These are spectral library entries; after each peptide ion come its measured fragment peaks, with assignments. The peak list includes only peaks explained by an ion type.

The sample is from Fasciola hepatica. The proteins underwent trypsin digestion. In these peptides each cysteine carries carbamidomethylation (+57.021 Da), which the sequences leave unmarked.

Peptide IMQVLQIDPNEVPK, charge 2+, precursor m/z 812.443
217.137	15	a2
242.150	12	internal-LQ
244.166	66	y2
245.132	23	b2
260.105	24	internal-MQ
341.147	32	internal-PNE
343.235	19	y3
373.197	73	b3
454.304	22	internal-VLQI
472.250	26	b4
472.268	51	y4
585.344	37	b5
665.354	12	y6-H2O
683.373	100	y6
690.384	15	y12^2
713.399	46	b6
798.414	63	y7
803.942	8	p-NH3^2
826.477	27	b7
894.468	10	y8-NH3
911.488	47	y8
941.494	15	b8
1021.531	14	b9-NH3
1022.510	33	y9-NH3
1039.549	77	y9
1152.633	58	y10
1251.696	45	y11
1281.633	18	b11
1362.717	20	b12-H2O
1363.678	4	b12-NH3
1380.740	21	b12
1510.767	4	y13
Confidence in the match: 99%

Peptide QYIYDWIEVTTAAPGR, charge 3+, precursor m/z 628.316
136.077	11	imm. Y
159.091	8	imm. W
229.117	8	internal-EV
264.135	8	a2
274.123	11	b2-H2O
292.125	7	b2
302.114	7	internal-DW
312.165	15	y3-NH3
329.192	39	y3
337.191	8	y7^2
378.206	7	y8-NH3^2
388.186	16	b3-NH3
400.228	57	y4
405.211	16	b3
429.215	7	internal-WIE
471.272	100	y5
572.320	75	y6
665.292	8	b5-H2O
673.356	64	y7
683.313	9	b5
772.419	30	y8
851.377	23	b6-H2O
869.380	38	b6
901.485	39	y9
964.456	12	b7-H2O
965.443	4	b7-NH3
982.484	17	b7
1014.551	7	y10
1111.503	19	b8
1210.567	10	b9
1554.749	7	b13
Confidence in the match: 99%